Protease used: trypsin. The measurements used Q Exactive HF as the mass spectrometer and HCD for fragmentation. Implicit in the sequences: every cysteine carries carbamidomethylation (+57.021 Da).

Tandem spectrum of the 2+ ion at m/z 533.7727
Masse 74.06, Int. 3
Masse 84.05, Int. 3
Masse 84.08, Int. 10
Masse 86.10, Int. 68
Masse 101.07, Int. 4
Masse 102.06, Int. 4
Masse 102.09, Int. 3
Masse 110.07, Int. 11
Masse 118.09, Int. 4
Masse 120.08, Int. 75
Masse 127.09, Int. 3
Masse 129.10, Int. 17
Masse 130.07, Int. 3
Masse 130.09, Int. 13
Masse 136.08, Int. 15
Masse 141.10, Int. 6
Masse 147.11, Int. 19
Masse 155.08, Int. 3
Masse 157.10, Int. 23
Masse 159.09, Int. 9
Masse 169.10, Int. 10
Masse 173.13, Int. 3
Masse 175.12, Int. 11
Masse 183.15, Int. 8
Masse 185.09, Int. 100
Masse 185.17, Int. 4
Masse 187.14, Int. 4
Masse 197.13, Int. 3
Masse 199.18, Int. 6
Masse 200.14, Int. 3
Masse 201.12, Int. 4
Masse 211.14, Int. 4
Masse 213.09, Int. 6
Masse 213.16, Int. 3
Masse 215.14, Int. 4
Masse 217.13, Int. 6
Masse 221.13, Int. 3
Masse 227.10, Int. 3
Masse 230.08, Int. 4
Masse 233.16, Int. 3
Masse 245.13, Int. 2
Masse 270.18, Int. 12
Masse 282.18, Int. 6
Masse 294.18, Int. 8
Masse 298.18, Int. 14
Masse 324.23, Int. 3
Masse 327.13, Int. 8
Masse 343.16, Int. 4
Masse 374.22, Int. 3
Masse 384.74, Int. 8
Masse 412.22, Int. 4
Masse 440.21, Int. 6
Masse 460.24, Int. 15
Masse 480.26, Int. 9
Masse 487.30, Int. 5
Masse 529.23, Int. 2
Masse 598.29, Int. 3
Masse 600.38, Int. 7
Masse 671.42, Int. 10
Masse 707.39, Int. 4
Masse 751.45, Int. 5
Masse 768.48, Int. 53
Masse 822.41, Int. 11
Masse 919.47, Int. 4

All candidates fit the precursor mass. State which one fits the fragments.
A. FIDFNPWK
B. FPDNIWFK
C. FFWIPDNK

Answer: B
b and y ions matched: 3 for A, 8 for B and 3 for C.

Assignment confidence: confident
Labelled peaks: 84.08 = imm K-NH3, 86.10 = imm L/I, 120.08 = imm F, 129.10 = y1-H2O, 130.09 = y1-NH3, 147.11 = y1, 159.09 = imm W, 217.13 = a2, 245.13 = b2, 294.18 = y2, 327.13 = internal PDN, 343.16 = internal DNI, 440.21 = internal PDNI, 460.24 = y7++, 480.26 = y3, 707.39 = y5, 822.41 = y6, 919.47 = y7